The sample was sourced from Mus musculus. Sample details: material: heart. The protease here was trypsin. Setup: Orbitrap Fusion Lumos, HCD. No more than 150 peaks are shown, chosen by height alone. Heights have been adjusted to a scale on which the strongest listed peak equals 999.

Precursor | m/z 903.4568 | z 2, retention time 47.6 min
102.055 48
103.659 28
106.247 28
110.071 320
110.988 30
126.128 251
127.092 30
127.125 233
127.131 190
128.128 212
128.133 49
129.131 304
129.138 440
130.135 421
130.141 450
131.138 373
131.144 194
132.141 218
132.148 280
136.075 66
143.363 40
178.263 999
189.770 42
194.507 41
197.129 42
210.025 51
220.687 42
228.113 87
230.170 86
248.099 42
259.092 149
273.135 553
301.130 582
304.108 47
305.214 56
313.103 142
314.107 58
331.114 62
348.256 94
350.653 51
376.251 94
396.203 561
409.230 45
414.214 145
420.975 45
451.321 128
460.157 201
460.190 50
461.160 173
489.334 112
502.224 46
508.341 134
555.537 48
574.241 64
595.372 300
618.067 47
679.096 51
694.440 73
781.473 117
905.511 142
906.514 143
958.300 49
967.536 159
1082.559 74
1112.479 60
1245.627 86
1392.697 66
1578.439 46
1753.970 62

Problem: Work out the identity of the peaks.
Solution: b2 at 301.130, b3-H2O at 396.203, a2 at 273.135, tag reporter at 130.141, tag reporter at 129.138, tag reporter at 130.135, tag reporter at 131.138, H immonium at 110.071, tag reporter at 129.131, y3 at 595.372, tag reporter at 132.148, tag reporter at 126.128, tag reporter at 127.125, tag reporter at 132.141, tag reporter at 128.128, tag reporter at 131.144, tag reporter at 127.131, y7 at 967.536, b3 at 414.214, y2 at 508.341, y1 at 451.321, y5 at 781.473, y9 at 1245.627, y8 at 1082.559, y4 at 694.440, y10 at 1392.697, Y immonium at 136.075, tag ion at 305.214, tag reporter at 128.133, E immonium at 102.055

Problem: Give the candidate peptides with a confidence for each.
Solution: HYLFYDGESVSGK[TMTpro]
Conf.: very strong, 99%
Lower-ranked matches: none close

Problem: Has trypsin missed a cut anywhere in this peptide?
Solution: Zero.

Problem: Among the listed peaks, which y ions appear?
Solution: y1, y2, y3, y4, y5, y7, y8, y9 and y10.